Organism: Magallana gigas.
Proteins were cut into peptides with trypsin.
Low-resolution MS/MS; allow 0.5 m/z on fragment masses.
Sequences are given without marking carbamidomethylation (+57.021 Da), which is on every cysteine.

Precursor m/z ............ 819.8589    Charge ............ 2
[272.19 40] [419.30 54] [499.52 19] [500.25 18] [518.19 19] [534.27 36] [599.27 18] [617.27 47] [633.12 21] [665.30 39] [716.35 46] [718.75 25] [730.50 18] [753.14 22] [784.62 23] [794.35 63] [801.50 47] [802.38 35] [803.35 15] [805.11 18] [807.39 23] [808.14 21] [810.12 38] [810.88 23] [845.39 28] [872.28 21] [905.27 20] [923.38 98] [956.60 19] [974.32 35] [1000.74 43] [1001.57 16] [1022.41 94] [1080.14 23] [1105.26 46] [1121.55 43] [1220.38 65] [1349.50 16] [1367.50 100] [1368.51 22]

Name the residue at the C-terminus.
R, that is, arginine.

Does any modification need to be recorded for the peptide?
No modification to report.

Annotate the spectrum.
y2 +PR 272.19, y3 +F 419.30, y4 +D 534.27, y5 +M 665.30, y6 +E 794.35, y7 +E 923.38, y8 +V 1022.41, y9 +V 1121.55, y11 2+ +WE 718.75, b4 518.19, b5 +V 617.27, b6 +V 716.35, b7 +E 845.39, b8 +E 974.32, b10 +MD 1220.38, b11 +F 1367.50, b4-H2O 500.25, b5-H2O 599.27, b11-H2O 1349.50, b11 isotope 1368.51

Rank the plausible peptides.
#1 DSWEVVEEMDFPR	99%

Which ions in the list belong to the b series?
b4, b5, b6, b7, b8, b10 and b11.